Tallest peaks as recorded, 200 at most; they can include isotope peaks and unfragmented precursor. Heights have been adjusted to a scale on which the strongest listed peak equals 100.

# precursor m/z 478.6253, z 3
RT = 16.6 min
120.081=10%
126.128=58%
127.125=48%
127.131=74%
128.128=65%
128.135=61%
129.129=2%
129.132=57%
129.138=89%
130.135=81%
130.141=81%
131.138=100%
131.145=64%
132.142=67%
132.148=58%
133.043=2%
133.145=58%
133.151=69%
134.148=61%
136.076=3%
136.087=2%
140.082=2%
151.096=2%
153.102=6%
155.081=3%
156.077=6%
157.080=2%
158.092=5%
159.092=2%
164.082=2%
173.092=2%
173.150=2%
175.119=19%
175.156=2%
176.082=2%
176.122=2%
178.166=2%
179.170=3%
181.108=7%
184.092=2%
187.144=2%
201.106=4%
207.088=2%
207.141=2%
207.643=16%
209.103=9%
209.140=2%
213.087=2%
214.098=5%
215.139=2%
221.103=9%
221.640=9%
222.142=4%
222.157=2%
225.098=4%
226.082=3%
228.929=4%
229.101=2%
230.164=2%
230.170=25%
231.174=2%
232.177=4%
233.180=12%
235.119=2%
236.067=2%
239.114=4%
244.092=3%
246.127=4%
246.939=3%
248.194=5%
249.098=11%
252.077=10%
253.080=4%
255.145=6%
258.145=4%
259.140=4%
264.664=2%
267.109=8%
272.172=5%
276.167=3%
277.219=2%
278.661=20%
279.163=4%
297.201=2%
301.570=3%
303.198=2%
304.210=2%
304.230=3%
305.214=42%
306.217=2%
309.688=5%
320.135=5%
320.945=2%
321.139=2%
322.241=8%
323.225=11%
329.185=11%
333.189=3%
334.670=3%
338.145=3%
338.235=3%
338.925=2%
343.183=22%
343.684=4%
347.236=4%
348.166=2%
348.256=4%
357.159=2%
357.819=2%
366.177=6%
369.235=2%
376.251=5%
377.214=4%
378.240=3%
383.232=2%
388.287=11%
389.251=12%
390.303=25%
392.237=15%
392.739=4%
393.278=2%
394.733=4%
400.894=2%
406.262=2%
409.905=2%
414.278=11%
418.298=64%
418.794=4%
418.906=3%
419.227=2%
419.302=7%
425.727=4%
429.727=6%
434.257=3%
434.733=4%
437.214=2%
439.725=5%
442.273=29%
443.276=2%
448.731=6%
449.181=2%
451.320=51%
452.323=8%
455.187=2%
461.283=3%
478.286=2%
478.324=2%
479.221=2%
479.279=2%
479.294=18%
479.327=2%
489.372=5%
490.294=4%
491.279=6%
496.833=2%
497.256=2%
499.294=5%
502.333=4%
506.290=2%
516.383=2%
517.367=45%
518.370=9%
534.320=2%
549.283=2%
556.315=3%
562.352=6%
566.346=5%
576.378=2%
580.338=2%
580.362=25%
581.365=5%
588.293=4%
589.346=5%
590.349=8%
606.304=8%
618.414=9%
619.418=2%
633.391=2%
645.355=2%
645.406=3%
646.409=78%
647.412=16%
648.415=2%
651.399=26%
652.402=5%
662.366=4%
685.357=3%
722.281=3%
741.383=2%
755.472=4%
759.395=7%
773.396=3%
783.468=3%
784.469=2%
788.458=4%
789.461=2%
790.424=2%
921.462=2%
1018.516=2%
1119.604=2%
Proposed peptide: [TMTpro]-IVEHAEK[TMTpro], probability 0.98
Modifications: a TMTpro tag on the N-terminus and a TMTpro tag on K7
Precursor mass error: +0.4 ppm
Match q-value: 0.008
Species: Rattus norvegicus
Stretches of unproven order: none
Identified fragments: {"451.320": "y1", "580.362": "y2", "651.399": "y3", "788.458": "y4", "394.733": "y4(2+)", "418.298": "b1", "517.367": "b2", "646.409": "b3", "783.468": "b4", "392.237": "b4(2+)", "562.352": "y2-H2O", "633.391": "y3-H2O", "383.232": "b4-H2O(2+)", "390.303": "a1", "489.372": "a2", "618.414": "a3", "755.472": "a4", "320.135": "internal-EHA-H2O", "338.145": "internal-EHA", "348.166": "internal-VEH-H2O", "366.177": "internal-VEH", "437.214": "internal-VEHA", "305.214": "intact tag", "126.128": "tag reporter", "127.125": "tag reporter", "127.131": "tag reporter", "128.128": "tag reporter", "128.135": "tag reporter", "129.129": "tag reporter", "129.132": "tag reporter", "129.138": "tag reporter", "130.135": "tag reporter", "130.141": "tag reporter", "131.138": "tag reporter", "131.145": "tag reporter", "132.142": "tag reporter", "132.148": "tag reporter", "133.145": "tag reporter", "133.151": "tag reporter", "134.148": "tag reporter", "306.217": "intact tag M+1", "321.139": "internal-EHA-H2O M+1", "392.739": "b4(2+) M+1", "452.323": "y1 M+1", "518.370": "b2 M+1", "581.365": "y2 M+1", "619.418": "a3 M+1", "647.412": "b3 M+1", "648.415": "b3 M+2", "652.402": "y3 M+1", "784.469": "b4 M+1", "789.461": "y4 M+1"}

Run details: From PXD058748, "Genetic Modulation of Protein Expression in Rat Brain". The sample was prepared from Rattus norvegicus. Protease for the digest: trypsin. Acquired on Orbitrap Fusion with HCD.